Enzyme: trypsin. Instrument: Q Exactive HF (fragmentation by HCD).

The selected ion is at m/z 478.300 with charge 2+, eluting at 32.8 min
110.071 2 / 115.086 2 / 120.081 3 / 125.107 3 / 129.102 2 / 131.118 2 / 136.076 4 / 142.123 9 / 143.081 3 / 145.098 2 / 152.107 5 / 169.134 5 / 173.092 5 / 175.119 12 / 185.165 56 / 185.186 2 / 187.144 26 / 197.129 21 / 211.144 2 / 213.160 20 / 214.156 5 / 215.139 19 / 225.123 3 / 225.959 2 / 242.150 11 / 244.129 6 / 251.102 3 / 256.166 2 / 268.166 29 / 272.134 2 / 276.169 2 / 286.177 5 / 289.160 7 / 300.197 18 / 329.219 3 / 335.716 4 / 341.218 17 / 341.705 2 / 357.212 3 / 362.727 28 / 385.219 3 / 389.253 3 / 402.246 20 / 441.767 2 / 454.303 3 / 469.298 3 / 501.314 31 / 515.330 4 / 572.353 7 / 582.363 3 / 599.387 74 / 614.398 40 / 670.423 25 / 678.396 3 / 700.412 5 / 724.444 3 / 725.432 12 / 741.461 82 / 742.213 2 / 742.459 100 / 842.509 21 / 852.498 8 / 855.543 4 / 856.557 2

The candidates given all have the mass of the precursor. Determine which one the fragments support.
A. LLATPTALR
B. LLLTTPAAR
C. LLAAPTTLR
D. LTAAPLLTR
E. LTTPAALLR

D

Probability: 99%
Peak labels: 115.086 = int AA-CO; 143.081 = int AA; 145.098 = int TA-CO; 173.092 = int TA; 175.119 = y1+; 187.144 = a2+; 197.129 = b2-H2O+; 211.144 = int PL; 215.139 = b2+; 244.129 = int TAA; 268.166 = b3-H2O+; 276.169 = y2+; 286.177 = b3+; 300.197 = y5++; 329.219 = a4+; 335.716 = y6++; 357.212 = b4+; 389.253 = y3+; 469.298 = precursor-H2O++; 582.363 = y5-NH3+; 599.387 = y5+; 670.423 = y6+; 741.461 = y7+; 842.509 = y8+